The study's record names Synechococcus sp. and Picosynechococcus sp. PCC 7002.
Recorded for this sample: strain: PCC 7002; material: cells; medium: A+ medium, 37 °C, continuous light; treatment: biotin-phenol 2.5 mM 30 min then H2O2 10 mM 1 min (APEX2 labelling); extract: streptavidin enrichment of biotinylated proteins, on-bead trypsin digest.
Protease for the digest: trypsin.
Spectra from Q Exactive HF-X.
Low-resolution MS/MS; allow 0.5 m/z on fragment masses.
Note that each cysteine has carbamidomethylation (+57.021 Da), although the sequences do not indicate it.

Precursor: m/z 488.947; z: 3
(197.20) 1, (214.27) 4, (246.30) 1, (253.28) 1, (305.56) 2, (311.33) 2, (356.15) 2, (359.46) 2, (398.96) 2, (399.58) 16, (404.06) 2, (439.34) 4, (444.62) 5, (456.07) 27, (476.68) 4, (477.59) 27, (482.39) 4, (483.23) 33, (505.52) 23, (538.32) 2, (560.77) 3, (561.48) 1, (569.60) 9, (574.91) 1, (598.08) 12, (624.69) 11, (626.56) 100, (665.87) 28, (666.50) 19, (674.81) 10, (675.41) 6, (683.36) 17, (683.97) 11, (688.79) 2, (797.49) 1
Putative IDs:
1. VNGGQVLSTHIIAR	confident, 99%
Modified residues: none
Calculated mass: 1463.8209 Da
Bond coverage: 6 of 13
Observed mass: 1463.819 Da
Residues whose order the peaks leave open: V6-L7, S8-R14
Peak annotations: b2 = 214.27, y7++ = 399.58, b5-NH3 = 439.34, p-H2O+++ = 483.23, y9++ = 505.52, y10++ = 569.60, y11++ = 598.08, y12++ = 626.56, y13-H2O++ or y13-NH3++ = 674.81, y13++ = 683.36, y7 = 797.49